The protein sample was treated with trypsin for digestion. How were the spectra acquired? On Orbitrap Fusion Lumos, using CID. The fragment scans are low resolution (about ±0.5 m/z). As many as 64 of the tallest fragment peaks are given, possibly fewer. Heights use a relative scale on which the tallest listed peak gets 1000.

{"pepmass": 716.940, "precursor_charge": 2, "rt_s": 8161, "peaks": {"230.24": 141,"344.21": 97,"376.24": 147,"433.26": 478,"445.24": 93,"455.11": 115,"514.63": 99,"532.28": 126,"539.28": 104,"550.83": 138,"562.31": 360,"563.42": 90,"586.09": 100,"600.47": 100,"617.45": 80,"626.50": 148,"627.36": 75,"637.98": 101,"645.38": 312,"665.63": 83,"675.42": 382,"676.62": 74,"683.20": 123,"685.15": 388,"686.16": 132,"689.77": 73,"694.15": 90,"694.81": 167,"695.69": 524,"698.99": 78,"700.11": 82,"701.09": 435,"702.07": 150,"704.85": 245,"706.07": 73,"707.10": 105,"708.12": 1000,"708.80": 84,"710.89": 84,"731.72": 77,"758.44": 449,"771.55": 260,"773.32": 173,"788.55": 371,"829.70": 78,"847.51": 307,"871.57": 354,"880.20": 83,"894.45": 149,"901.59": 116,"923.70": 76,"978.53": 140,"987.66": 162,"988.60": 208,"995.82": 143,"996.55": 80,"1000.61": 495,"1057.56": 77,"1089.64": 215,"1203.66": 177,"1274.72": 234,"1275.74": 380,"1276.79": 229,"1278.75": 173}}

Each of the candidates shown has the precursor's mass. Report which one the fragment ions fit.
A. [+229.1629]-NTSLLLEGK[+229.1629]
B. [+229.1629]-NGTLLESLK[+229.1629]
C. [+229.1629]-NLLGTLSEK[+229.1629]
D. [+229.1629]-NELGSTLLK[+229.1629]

Choice A, [+229.1629]-NTSLLLEGK[+229.1629]. The matched b and y ions number 16 for A, 4 for B, 5 for C and 6 for D.

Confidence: very strong
Fragment assignments: 344.21 = b(1); 376.24 = y(1); 433.26 = y(2); 445.24 = b(2); 532.28 = b(3); 562.31 = y(3); 563.42 = y(3) M+1; 645.38 = b(4); 675.42 = y(4); 676.62 = y(4) M+1; 708.12 = precursor-H2O++; 758.44 = b(5); 788.55 = y(5); 871.57 = b(6); 901.59 = y(6); 988.60 = y(7); 1000.61 = b(7); 1057.56 = b(8); 1089.64 = y(8)